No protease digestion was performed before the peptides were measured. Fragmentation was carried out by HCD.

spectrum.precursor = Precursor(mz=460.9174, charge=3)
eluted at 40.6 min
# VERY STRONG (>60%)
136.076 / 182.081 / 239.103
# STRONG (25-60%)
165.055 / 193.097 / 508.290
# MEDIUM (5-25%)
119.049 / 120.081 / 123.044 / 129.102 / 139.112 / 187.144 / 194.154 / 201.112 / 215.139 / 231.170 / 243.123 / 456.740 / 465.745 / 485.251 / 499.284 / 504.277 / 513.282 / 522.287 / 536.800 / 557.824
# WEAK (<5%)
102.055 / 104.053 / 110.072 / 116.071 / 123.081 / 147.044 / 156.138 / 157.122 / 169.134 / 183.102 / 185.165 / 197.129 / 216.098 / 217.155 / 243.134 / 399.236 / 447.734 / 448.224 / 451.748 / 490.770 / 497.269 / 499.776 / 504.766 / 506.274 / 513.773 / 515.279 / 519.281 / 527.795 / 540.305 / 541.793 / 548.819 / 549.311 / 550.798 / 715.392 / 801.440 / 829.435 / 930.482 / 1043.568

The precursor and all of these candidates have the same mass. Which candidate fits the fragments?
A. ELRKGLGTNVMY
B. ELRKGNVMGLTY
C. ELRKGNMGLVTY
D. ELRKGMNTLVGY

Chosen: D (ELRKGMNTLVGY).

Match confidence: confident, 99%
Annotated peaks:
ion	m/z
a1	102.06
immonium M	104.05
immonium Y	136.08
y1	182.08
a2	215.14
internal NT	216.10
y2	239.10
b2	243.13
b3	399.24
b8-H2O++	456.74
b8++	465.75
b9-H2O++	513.28
b9-NH3++	513.77
b9++	522.29
b6	715.39
a7	801.44
b7	829.44
b8	930.48
b9	1043.57